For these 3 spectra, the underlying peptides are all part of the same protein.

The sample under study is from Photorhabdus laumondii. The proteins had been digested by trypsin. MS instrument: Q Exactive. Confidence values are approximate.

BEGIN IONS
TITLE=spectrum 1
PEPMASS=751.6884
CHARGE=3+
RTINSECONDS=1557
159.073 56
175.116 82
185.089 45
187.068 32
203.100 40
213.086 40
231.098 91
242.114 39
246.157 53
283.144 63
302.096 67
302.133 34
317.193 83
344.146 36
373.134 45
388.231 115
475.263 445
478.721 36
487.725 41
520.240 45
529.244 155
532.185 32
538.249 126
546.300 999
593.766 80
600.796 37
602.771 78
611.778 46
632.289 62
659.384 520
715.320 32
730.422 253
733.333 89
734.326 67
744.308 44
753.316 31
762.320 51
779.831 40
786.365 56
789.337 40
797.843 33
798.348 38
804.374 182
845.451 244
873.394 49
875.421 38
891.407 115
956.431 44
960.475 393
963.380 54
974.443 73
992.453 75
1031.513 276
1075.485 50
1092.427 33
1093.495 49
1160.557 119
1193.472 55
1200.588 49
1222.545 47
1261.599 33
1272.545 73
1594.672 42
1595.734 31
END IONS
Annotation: y2 (246.157) | y3 (317.193) | y4 (388.231) | y5 (475.263) | y6 (546.300) | y7 (659.384) | y8 (730.422) | y9 (845.451) | y10 (960.475) | y11 (1031.513) | y12 (1160.557) | y13 (1261.599) | b6 (632.289) | b7 (733.333) | b8 (804.374) | b9 (891.407) | b10 (992.453) | b11 (1093.495) | b12 (1222.545) | b12 2+ (611.778) | b15 2+ (762.320) | b16 (1594.672) | b16 2+ (797.843) | b3-H2O (242.114) | b7-H2O (715.320) | b8-H2O (786.365) | b9-H2O (873.394) | b10-H2O (974.443) | b10-H2O 2+ (487.725) | b11-H2O (1075.485) | b11-H2O 2+ (538.249) | b12-H2O 2+ (602.771) | b15-H2O 2+ (753.316) | internal AS (159.073) | internal TT-H2O (185.089) | internal AD (187.068) | internal TT (203.100) | internal ET-H2O (213.086) | internal ET (231.098) | internal ADD (302.096) | internal ETA (302.133) | internal ADDA (373.134) | b7 isotope (734.326) | b16 2+ isotope (798.348)
Putative peptide: GTTDKETASTTEADDAIASAAAR (high)

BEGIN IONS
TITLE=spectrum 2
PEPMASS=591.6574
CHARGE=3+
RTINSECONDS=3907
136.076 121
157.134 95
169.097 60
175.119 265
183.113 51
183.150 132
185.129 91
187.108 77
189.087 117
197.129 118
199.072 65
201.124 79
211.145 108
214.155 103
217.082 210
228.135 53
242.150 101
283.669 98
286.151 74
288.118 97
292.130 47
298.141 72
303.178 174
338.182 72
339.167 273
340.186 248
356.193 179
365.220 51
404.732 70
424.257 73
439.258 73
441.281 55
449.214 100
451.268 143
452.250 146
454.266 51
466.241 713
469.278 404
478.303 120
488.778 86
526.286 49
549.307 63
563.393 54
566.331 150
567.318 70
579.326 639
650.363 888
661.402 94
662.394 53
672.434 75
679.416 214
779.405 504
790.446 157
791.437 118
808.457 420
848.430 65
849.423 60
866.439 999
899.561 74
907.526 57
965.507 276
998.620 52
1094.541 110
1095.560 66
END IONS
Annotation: y1 (175.119) | y2 (303.178) | y3 (466.241) | y4 (579.326) | y5 (650.363) | y6 (779.405) | y7 (866.439) | y8 (965.507) | y9 (1094.541) | b2 (242.150) | b3 (356.193) | b4 (469.278) | b5 (566.331) | b6 (679.416) | b7 (808.457) | b8 (907.526) | y2-NH3 (286.151) | y3-NH3 (449.214) | y7-H2O (848.430) | b3-H2O (338.182) | b3-NH3 (339.167) | b4-H2O (451.268) | b4-NH3 (452.250) | b5-NH3 (549.307) | b6-H2O (661.402) | b6-NH3 (662.394) | b7-H2O (790.446) | b7-NH3 (791.437) | a2 (214.155) | a4 (441.281) | internal AI-CO (157.134) | internal VS-H2O (169.097) | internal LP-CO (183.150) | internal AI (185.129) | internal VS (187.108) | internal SE-CO (189.087) | internal SE-H2O (199.072) | internal LP (211.145) | internal SE (217.082) | internal IN (228.135) | internal SEA (288.118) | internal YQ (292.130) | internal PLE (340.186) | internal PLEV (439.258) | internal PLEVS (526.286) | immonium Y (136.076) | y7-H2O isotope (849.423) | y9 isotope (1095.560)
Putative peptide: QINLPLEVSEAIYQR (high)

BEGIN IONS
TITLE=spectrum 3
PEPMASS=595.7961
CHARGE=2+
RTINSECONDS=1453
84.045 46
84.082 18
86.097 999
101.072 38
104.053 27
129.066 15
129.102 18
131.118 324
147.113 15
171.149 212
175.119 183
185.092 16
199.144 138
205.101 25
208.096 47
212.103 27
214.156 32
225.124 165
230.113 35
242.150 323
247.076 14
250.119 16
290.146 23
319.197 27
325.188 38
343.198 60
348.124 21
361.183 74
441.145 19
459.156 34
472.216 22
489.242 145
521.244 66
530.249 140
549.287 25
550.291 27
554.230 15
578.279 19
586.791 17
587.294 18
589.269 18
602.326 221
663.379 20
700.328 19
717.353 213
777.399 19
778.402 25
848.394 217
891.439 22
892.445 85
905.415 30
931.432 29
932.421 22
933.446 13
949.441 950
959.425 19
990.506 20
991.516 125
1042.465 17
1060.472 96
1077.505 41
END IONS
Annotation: y1 (175.119) | y2 (290.146) | y3 (361.183) | y4 (489.242) | y5 (602.326) | y6 (717.353) | y7 (848.394) | y8 (949.441) | y9 (1077.505) | b2 (242.150) | b3 (343.198) | b5 (589.269) | y4-NH3 (472.216) | y6-NH3 (700.328) | y8-H2O (931.432) | y8-NH3 (932.421) | y9-NH3 (1060.472) | y9-H2O 2+ (530.249) | b2-NH3 (225.124) | b3-H2O (325.188) | a2 (214.156) | p-H2O 2+ (586.791) | internal QT-H2O (212.103) | internal QT (230.113) | internal MD (247.076) | internal TMD (348.124) | immonium Q-NH3 (84.045) | immonium L/I (86.097) | immonium Q (101.072) | immonium M (104.053) | p-H2O 2+ isotope (587.294)
Putative peptide: IQTMDIQADR (high)
Probably mixed in: VVVNDITETAK/2 at m/z 594.83, with y1 (147.113) | b2 (199.144) | y3 (319.197) | y5 (549.287) | y7 (777.399) | y8 (891.439) | y9 (990.506)

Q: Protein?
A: Protein HflC (hflC, A0A6L9JP40).

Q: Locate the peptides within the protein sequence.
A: IQTMDIQADR (69-78), GTTDKETASTTEADDAIASAAAR (158-180), QINLPLEVSEAIYQR (211-225).

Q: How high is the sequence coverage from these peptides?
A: The peptides include 48 of the 336 residues of the protein (14%).